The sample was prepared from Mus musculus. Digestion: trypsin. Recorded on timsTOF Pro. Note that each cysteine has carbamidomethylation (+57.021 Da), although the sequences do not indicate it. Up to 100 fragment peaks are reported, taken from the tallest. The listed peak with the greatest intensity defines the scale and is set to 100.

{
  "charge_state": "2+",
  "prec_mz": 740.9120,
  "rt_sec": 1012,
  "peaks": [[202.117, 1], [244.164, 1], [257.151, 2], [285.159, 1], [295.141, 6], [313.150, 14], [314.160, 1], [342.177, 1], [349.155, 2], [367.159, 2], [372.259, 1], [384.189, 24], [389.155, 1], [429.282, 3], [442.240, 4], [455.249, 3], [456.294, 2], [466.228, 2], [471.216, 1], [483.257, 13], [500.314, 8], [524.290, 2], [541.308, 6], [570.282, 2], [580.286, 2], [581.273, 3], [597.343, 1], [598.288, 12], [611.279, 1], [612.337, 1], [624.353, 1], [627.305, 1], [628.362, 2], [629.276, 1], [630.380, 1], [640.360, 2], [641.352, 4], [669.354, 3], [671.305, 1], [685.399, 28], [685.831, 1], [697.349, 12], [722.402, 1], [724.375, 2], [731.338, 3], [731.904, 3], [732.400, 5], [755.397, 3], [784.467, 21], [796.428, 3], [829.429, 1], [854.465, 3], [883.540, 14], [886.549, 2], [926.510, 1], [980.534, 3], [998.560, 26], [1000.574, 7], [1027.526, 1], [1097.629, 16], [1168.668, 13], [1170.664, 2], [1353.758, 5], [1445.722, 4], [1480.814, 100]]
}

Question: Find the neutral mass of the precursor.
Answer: Neutral mass = 2 × (m/z − 1.00728) = 1479.809 Da.

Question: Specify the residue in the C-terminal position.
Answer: That is lysine (K).

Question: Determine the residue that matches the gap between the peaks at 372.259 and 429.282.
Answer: The gap equals 57.023 and corresponds to glycine (G), which has a residue mass of 57.021.

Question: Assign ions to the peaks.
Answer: 244.16 y2 +PK, 372.26 y3 +K, 429.28 y4 +G, 500.31 y5 +A, 685.40 y7 +GQ, 784.47 y8 +V, 883.54 y9 +V, 998.56 y10 +D, 1097.63 y11 +V, 1168.67 y12 +A, 1353.76 y14 +GQ, 313.15 b3 +(+27.99)-VGQ, 384.19 b4 +A, 483.26 b5 +V, 598.29 b6 +D, 697.35 b7 +V, 796.43 b8 +V, 980.53 y10-H2O, 640.36 y13-NH3 2+, 295.14 b3-H2O, 367.16 b4-NH3, 466.23 b5-NH3, 285.16 a3, 669.35 a7, 731.90 prec-H2O 2+, 732.40 prec-NH3 2+, 1480.81 prec

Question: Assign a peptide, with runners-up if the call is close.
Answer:
- (+27.99)-VGQAVDVVGQAGKPK: high

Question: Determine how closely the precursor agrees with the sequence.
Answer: Taking 740.9095 as the calculated m/z, the error equals +3.3 ppm.

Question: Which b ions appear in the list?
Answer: b3, b4, b5, b6, b7 and b8.

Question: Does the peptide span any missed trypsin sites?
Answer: No missed cleavages.